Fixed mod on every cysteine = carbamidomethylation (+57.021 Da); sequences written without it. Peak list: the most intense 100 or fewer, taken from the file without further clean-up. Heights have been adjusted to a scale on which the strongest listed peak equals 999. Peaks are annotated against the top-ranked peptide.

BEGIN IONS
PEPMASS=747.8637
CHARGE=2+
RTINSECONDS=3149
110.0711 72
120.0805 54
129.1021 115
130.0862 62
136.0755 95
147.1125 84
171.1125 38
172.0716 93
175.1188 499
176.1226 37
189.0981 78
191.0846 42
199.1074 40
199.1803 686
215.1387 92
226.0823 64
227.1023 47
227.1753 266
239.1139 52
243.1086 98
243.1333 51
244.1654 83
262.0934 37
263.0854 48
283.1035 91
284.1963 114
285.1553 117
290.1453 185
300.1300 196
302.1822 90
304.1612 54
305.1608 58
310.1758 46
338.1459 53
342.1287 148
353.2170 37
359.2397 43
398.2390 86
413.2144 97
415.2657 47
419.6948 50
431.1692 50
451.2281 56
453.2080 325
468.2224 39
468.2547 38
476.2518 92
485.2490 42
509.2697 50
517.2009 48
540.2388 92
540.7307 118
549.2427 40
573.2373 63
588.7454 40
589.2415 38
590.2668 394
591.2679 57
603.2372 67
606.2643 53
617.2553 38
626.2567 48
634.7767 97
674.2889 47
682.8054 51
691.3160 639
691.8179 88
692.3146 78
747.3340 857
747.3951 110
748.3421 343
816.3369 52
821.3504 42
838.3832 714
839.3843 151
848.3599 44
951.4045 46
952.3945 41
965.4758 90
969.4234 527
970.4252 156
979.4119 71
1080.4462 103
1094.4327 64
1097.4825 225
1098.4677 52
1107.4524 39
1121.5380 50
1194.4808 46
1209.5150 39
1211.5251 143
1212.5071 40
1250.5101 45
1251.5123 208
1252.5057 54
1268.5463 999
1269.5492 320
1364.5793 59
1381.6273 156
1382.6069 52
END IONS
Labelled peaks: imm. H = 110.07, imm. F = 120.08, imm. Y = 136.08, internal-LG = 171.11, internal-GN = 172.07, y1 = 175.12, y1 isotope = 176.12, a2 = 199.18, b2 = 227.18, internal-TH = 239.11, internal-NQ = 243.11, b3 = 284.20, internal-LGN = 285.16, y2 = 290.15, internal-GNQ = 300.13, b4 = 398.24, internal-LGNQ = 413.21, y6^2+ = 419.69, internal-GNQM = 431.17, y3 = 453.21, b5-NH3 = 509.27, internal-THYD = 517.20, y8-H2O^2+ = 540.24, y8-NH3^2+ = 540.73, y8^2+ = 549.24, y4-NH3 = 573.24, y4 = 590.27, y4 isotope = 591.27, y9^2+ = 606.26, y10-NH3^2+ = 626.26, y10^2+ = 634.78, y5-NH3 = 674.29, y11-NH3^2+ = 682.81, y5 = 691.32, y5 isotope = 692.31, y6-NH3 = 821.35, y6 = 838.38, y6 isotope = 839.38, y7-H2O = 951.40, y7-NH3 = 952.39, y7 = 969.42, y7 isotope = 970.43, y8-NH3 = 1080.45, y8 = 1097.48, y9 = 1211.53, y10-NH3 = 1251.51, y10-NH3 isotope = 1252.51, y10 = 1268.55, y10 isotope = 1269.55, y11 = 1381.63
Best hit: ILGNQMFTHYDR 99%
PTMs: none | Calculated mass: 1493.7085 Da | Precursor error: +2.9 ppm | Protein: Clathrin heavy chain 1 (CLTC, Q00610) | Position in protein: 599-610 | Protein's organism: Homo sapiens | Measured neutral mass: 1493.713 Da

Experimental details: The sample analysed here came from Homo sapiens. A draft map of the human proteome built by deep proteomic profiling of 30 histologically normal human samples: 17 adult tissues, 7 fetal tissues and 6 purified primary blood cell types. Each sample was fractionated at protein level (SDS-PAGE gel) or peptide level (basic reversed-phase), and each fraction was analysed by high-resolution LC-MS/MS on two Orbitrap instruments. Experimental condition: clinical group: histologically normal; time: adult; material: B cells; extract: basic reversed-phase peptide fractionation; method: basic reversed-phase fractionation, LTQ Orbitrap Elite; fraction: 01. The fragmentation method was HCD.